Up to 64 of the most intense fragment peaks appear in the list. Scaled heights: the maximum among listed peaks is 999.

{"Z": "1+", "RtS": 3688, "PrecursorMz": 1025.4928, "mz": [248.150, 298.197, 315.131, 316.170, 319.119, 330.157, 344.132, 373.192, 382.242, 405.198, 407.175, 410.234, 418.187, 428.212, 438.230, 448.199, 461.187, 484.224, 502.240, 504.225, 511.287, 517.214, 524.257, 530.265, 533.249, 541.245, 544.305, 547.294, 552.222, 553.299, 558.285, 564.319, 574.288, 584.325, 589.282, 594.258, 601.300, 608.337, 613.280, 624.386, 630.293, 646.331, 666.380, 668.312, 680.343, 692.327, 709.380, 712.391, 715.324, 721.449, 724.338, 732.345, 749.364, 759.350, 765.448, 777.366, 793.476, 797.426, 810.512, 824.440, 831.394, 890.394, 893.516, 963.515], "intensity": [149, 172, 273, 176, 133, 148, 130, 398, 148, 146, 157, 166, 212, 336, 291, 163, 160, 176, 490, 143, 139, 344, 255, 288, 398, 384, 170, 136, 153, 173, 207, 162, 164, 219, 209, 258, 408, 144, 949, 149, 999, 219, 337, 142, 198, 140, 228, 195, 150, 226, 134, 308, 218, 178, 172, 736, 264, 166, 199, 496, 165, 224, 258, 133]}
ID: AMLGEQFMV (very high)
PTMs: none
Monoisotopic mass: 1024.4722 Da
Intensity explained: 29%
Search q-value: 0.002
Protein: Eukaryotic translation initiation factor 4E type 2 (EIF4E2, O60573)
Residues: 154-162
Observed mass: 1024.486 Da
Order not fixed by the main ion series: A1-L3, M8-V9
Fragment annotation: [(630.293, "b6+"), (777.366, "b7+"), (502.240, "b5+"), (373.192, "b4+"), (428.212, "internal-LGEQ"), (315.131, "internal-GEQ"), (524.257, "y4+"), (890.394, "b8-H2O+"), (749.364, "a7+"), (759.350, "b7-H2O+"), (484.224, "b5-H2O+"), (316.170, "b3+"), (407.175, "internal-QFM")]

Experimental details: Source species: Homo sapiens. The study asks how interferon-alpha changes the HLA class I peptide repertoire presented by pancreatic beta cells, relevant to type 1 diabetes. This dataset holds the validation arm: HLA-I-bound peptides eluted from untreated primary human islet preparations from two non-diabetic donors, each injected twice. Sample conditions: material: pancreatic islets; clinical group: non-diabetic donor; treatment: none (untreated); extract: HLA class I-bound peptides (W6/32 immunoprecipitation). The samples were not digested with a protease. The data come from timsTOF SCP.